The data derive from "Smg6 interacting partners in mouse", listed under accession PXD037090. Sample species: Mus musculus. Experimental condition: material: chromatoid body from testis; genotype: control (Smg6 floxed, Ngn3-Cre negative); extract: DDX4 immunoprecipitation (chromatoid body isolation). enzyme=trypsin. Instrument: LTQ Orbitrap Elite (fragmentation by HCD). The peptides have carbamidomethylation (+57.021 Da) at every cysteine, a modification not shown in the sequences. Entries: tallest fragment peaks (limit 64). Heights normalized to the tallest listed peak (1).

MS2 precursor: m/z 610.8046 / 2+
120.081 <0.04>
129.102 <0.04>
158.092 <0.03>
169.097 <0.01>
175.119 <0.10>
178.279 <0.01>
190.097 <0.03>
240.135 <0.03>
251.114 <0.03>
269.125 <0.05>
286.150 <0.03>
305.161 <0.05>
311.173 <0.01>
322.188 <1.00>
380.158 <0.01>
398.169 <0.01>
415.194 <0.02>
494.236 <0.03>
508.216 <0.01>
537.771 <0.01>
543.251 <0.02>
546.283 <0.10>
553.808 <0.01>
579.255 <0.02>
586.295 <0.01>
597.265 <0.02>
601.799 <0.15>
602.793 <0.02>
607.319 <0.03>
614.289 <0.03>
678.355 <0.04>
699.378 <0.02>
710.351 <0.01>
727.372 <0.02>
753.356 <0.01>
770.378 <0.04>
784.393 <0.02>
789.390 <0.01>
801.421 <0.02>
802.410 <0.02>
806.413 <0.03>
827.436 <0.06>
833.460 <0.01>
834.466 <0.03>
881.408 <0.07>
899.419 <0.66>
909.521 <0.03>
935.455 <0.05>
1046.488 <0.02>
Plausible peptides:
1) EREQALGDFR (very high)
Chemical formula: C51H81N17O18
Mass error: +0.1 ppm
Intensity explained: 86%
Taxon: Mus musculus
Precursor neutral mass: 1219.595 Da
Identified fragments:
imm F: 120.081
y1-NH3: 158.092
y1: 175.119
b2-NH3: 269.125
b2: 286.150
y2-NH3: 305.161
y2: 322.188
b3-NH3: 398.169
b3: 415.194
y4: 494.236
y9-NH3++: 537.771
b4: 543.251
y9++: 546.283
a5: 586.295
b5-NH3: 597.265
precursor-H2O++: 601.799
y5: 607.319
b5: 614.289
y6: 678.355
a6: 699.378
b6-NH3: 710.351
b6: 727.372
b7: 784.393
y7-NH3: 789.390
y7: 806.413
b8-H2O: 881.408
b8: 899.419
y8: 935.455
b9: 1046.488